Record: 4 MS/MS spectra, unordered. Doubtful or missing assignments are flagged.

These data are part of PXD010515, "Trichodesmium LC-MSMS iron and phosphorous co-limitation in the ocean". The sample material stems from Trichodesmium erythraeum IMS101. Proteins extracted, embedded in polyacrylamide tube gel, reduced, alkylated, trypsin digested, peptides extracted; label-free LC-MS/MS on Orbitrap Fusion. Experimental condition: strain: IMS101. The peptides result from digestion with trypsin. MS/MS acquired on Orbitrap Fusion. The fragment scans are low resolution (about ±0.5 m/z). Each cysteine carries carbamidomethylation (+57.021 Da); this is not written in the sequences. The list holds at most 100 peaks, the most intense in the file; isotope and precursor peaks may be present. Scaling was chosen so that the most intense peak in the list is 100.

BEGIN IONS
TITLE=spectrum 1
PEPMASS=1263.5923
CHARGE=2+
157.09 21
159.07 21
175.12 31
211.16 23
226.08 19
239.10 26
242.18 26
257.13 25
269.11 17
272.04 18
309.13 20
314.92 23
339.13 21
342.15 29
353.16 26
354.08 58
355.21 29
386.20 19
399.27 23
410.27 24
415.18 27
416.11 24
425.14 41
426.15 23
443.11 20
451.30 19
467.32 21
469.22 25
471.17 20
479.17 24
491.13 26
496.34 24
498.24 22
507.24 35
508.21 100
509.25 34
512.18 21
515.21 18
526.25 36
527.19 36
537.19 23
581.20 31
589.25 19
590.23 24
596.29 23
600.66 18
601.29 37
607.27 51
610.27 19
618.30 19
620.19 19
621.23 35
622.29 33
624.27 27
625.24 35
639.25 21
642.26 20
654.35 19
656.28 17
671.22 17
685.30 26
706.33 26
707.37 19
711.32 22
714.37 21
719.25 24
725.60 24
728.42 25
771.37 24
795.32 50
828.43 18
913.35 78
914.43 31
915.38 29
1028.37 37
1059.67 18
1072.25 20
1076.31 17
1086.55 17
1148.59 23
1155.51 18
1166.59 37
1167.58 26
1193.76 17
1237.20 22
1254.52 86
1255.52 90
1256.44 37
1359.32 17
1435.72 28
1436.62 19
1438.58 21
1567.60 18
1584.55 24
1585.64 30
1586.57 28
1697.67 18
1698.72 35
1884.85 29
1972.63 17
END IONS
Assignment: QQNATVWLNSEPEDYEFWLR selected as M+1
Match confidence: probable
Not ruled out: QQNATVWLN[+0.9840]SEPEDYEFWLR (outside chance)
The 1 Da shift has two readings: isotope or deamidation.
Monoisotopic mass: 2524.1659 Da
Explained intensity: 23%
From protein: Tetratricopeptide TPR_2 (Tery_3239, Q10ZH0)
Protein's organism: Trichodesmium erythraeum
Ion assignments (first sequence): 913.35 = y6; 354.08 = b3-17; 425.14 = b4-17; 1028.37 = y7; 625.24 = b6-17; 621.23 = y4; 914.43 = y6 M+1; 175.12 = y1; 1585.64 = y12 M+1; 624.27 = b6-18; 239.10 = b2-18; 353.16 = b3-18; 257.13 = b2; 1584.55 = y12; 159.07 = immonium W; 157.09 = y1-18; 642.26 = b6; 1567.60 = y12-17; 515.21 = a5; 828.43 = b7; 1697.67 = y13

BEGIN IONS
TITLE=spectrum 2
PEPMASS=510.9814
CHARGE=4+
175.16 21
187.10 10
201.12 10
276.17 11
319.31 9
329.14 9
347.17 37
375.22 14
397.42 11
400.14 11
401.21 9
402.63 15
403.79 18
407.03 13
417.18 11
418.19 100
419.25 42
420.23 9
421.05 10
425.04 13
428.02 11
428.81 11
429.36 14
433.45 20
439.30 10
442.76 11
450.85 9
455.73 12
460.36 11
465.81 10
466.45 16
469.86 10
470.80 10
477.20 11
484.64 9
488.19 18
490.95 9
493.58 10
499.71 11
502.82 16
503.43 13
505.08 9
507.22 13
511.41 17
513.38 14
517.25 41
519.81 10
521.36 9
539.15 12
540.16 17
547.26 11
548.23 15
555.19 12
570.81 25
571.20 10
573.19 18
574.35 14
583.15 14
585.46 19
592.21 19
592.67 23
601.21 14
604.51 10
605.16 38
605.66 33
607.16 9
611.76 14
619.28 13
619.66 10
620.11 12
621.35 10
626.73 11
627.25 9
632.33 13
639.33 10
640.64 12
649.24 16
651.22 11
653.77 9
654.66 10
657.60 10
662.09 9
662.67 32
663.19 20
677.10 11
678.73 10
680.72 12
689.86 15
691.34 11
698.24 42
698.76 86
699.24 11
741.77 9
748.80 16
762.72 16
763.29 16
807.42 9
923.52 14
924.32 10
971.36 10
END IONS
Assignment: unassigned

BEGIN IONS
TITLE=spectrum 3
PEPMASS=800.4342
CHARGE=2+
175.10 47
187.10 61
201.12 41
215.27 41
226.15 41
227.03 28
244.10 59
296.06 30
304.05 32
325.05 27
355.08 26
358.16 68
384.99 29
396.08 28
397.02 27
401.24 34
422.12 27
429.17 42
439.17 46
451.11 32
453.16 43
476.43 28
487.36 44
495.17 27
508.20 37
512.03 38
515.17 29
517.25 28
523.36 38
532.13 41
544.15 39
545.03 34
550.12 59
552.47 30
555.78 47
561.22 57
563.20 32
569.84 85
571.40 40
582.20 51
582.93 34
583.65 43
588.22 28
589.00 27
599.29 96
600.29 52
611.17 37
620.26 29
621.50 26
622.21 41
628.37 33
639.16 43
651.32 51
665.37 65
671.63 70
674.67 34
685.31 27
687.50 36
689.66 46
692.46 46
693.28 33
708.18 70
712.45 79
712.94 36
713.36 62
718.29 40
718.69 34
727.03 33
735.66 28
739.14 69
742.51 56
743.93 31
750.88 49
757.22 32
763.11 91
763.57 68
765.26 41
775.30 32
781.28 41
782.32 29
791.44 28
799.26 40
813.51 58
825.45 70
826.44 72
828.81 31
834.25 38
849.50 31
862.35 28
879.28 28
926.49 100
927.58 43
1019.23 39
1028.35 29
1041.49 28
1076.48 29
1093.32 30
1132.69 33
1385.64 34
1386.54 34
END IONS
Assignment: ITN[+0.9840]SQETLIIQNPK
Match confidence: favoured
Not ruled out: ITNSQETLIIQ[+0.9840]NPK (outside chance); ITNSQ[+0.9840]ETLIIQNPK (outside chance)
Positional isomers that this scan does not fully resolve.
From protein: 3-phosphoshikimate 1-carboxyvinyltransferase (aroA, Q10VA4)
Protein's organism: Trichodesmium erythraeum
Ion assignments (first sequence): 926.49 = y8; 599.29 = y5; 712.45 = y6; 825.45 = y7; 358.16 = y3; 187.10 = a2; 244.10 = y2; 927.58 = y8 M+1; 226.15 = y2-18; 1385.64 = y12; 1386.54 = y12 M+1; 775.30 = b7; 743.93 = y13^2; 791.44 = p-18^2; 517.25 = a5

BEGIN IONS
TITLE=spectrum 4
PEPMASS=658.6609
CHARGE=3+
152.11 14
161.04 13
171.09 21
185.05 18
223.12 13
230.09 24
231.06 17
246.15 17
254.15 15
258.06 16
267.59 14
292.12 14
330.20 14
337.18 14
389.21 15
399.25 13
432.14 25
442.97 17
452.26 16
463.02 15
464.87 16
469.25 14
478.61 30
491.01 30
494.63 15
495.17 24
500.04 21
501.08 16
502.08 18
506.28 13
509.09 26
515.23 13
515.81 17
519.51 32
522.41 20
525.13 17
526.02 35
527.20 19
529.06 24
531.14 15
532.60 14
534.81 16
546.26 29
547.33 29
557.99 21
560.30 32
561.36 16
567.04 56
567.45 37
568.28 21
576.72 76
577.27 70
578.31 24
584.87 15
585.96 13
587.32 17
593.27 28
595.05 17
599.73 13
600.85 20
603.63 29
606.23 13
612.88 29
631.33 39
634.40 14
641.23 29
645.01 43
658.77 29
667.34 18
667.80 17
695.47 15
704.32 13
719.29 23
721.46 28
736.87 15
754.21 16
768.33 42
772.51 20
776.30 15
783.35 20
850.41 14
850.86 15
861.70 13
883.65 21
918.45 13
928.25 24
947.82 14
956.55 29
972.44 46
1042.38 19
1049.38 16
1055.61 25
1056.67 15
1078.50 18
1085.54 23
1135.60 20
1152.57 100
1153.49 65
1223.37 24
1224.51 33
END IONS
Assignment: STSPSYQAPVSTHAGINTR
Match confidence: favoured
Ion assignments: 1152.57 = y11; 576.72 = y11^2; 1153.49 = y11 M+1; 567.04 = y16^3; 768.33 = y7; 631.33 = y6; 560.30 = y5; 956.55 = y9; 1055.61 = y10; 171.09 = b2-18; 561.36 = y5 M+1; 258.06 = b3-18 or y2-18; 1056.67 = y10 M+1; 161.04 = a2